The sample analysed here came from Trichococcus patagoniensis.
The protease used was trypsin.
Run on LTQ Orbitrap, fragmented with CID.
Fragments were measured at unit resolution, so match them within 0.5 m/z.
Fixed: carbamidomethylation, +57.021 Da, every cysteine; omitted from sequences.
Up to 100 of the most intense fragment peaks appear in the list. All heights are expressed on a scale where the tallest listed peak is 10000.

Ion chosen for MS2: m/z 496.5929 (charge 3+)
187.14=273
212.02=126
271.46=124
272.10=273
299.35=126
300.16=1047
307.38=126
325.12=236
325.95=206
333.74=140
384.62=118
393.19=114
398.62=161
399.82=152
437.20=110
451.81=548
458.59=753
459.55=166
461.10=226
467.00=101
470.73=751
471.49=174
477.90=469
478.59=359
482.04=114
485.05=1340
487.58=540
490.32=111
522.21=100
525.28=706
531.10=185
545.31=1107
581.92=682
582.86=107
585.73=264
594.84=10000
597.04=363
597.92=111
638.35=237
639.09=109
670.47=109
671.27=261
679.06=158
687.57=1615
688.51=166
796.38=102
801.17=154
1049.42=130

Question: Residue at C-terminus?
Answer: K, lysine.

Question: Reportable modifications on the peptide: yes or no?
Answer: None.

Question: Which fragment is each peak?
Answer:
y8^2+ 487.58
y9^2+ +D 545.31
y10^2+ +V 594.84
y11^2+ +W 687.57
b2 +LW 300.16
b11^2+ 671.27
y10-H2O^2+ 585.73
a2 272.10

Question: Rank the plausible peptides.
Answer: LWVDTDHVEVFK
Assignment confidence: confident
Lower-ranked matches: none

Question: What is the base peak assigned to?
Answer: m/z 594.84 = y10^2+; the last 10 residues (VDTDHVEVFK), charge 2+.